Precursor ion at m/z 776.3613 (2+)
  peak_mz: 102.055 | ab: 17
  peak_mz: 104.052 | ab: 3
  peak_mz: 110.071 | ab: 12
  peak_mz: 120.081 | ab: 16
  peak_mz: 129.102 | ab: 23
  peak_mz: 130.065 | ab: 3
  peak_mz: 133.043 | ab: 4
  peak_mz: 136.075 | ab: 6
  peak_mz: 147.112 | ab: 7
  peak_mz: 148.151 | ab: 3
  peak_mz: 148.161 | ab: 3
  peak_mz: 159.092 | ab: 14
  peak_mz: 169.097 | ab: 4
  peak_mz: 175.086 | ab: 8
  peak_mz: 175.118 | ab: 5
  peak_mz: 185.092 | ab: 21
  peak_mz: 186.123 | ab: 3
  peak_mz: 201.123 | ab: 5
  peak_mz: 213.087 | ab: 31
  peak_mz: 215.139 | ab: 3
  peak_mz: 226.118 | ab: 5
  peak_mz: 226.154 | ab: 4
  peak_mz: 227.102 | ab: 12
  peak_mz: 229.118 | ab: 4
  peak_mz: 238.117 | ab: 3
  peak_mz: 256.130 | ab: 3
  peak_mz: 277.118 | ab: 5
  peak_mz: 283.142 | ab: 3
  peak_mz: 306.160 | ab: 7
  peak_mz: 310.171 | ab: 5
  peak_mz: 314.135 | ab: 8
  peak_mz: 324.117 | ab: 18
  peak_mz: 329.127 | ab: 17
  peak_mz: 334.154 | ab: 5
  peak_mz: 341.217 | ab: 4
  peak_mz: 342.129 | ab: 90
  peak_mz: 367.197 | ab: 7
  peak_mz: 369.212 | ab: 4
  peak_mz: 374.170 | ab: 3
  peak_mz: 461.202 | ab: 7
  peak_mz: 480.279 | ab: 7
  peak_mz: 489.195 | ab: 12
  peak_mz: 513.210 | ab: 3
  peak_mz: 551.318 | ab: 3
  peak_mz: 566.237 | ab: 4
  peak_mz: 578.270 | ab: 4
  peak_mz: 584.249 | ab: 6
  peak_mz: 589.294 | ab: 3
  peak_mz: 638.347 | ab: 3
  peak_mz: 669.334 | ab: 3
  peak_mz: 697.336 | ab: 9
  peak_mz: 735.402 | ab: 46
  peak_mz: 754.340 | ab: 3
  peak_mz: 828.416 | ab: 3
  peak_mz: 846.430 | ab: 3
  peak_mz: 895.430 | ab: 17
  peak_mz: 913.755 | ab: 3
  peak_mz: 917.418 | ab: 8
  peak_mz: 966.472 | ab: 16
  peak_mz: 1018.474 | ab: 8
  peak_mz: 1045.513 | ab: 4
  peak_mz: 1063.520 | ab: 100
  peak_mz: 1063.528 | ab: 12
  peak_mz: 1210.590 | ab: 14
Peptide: DPEFPAC(cam)PSALGYK
Certainty: very high, 99%
Mods: carbamidomethylation on C7
Calculated mass: 1550.7075 Da
Intensity explained: 65%
Backbone bonds with an ion: 11 of 13
Neutral mass: 1550.708 Da
Ions assigned: 102.06 immonium E, 120.08 immonium F, 129.10 y1-H2O+, 133.04 immonium C(cam), 136.08 immonium Y, 147.11 y1+, 169.10 int PA, 185.09 a2+, 213.09 b2+, 227.10 int PE, 238.12 int PSA-H2O, 256.13 int PSA, 277.12 int EF, 314.14 a3+, 324.12 b3-H2O+, 329.13 int PAC(cam), 342.13 b3+, 367.20 y3+, 369.21 int PSAL, 374.17 int PEF, 461.20 a4+, 480.28 y4+, 489.20 b4+, 513.21 int PAC(cam)PS, 551.32 y5+, 584.25 int PAC(cam)PSA, 589.29 int PSALGY, 638.35 y6+, 735.40 y7+, 895.43 y8+, 966.47 y9+, 1045.51 y10-H2O+, 1063.53 y10+, 1210.59 y11+

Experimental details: Sample details: material: cells. Peptides were generated by digestion with trypsin. For these measurements the instrument was Orbitrap Fusion Lumos.